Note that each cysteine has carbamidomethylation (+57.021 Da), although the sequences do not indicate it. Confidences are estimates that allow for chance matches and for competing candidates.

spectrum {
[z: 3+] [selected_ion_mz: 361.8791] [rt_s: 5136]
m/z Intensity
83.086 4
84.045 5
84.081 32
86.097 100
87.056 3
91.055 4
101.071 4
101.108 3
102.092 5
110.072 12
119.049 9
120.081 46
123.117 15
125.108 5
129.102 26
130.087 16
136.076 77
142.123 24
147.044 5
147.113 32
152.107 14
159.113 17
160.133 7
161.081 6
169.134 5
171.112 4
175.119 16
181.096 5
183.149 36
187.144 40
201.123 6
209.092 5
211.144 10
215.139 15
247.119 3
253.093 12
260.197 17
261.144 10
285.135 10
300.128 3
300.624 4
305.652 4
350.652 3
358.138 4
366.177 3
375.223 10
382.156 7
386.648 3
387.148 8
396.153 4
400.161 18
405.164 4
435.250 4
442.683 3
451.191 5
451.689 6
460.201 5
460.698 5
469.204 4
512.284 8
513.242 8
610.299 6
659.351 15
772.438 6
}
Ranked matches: {"LTPIFHDLK": "high, 99%"}
PTMs: none | Formula: C52H82N12O13 | Explained intensity: 51% | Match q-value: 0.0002 | Observed mass: 1082.615 Da | Stretches of unproven order: L1-T2
Fragment assignments:
84.081 → imm(K-NH3)
86.097 → imm(L/I)
101.108 → imm(K)
110.072 → imm(H)
120.081 → imm(F)
129.102 → y1-H2O
130.087 → y1-NH3
147.113 → y1
187.144 → a2
215.139 → b2
260.197 → y2
366.177 → internal-HDL
375.223 → y3
400.161 → internal-FHD
435.250 → y7²⁺
512.284 → y4
513.242 → internal-IFHD
610.299 → internal-PIFHD
659.351 → y5
772.438 → y6

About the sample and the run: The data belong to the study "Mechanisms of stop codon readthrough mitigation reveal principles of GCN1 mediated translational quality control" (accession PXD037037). Species listed for the study: Caenorhabditis elegans and Homo sapiens. Protease: trypsin. Fragment spectra were generated by HCD and measured on Q Exactive HF.